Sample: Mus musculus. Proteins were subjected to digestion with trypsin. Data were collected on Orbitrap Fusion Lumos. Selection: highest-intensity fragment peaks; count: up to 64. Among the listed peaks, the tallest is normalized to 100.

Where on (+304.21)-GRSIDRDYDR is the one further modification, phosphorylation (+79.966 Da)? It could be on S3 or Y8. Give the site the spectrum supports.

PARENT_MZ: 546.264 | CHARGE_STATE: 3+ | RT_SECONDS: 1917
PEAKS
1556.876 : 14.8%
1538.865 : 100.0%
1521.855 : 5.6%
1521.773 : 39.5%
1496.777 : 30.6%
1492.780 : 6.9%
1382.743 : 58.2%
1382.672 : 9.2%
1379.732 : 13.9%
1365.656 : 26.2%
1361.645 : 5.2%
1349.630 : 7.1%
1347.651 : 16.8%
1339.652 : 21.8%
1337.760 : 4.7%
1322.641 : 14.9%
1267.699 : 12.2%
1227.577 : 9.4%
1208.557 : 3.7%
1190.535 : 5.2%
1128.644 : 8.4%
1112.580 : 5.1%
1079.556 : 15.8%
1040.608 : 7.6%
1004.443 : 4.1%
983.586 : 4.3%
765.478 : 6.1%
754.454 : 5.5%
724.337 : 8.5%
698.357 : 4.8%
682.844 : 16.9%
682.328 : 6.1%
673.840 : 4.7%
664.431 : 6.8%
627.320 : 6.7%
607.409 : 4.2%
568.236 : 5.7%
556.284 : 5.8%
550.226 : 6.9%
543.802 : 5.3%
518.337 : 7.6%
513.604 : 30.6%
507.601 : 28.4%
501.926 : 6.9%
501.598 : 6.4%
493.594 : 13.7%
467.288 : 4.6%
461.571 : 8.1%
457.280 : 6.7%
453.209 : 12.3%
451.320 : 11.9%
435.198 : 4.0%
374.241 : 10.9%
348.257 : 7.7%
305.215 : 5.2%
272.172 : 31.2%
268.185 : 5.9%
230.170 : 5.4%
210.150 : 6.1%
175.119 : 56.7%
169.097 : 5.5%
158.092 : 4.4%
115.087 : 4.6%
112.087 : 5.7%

S3 is the modified position, so the peptide reads (+304.21)-GRS(+79.97)IDRDYDR. Compatible with y3 at 453.209, y4 at 568.236 and y5 at 724.337: S3. Not compatible: Y8.

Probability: 99%
Fragment matches: imm(R-NH3) at 112.087 | y1-NH3 at 158.092 | y1 at 175.119 | intact tag at 305.215 | y3-H2O at 435.198 | y3 at 453.209 | precursor-H3PO4+++ at 513.604 | b2 at 518.337 | b7-H3PO4++ at 543.802 | y4-H2O at 550.226 | y4 at 568.236 | b9-H3PO4++ at 682.844 | y5 at 724.337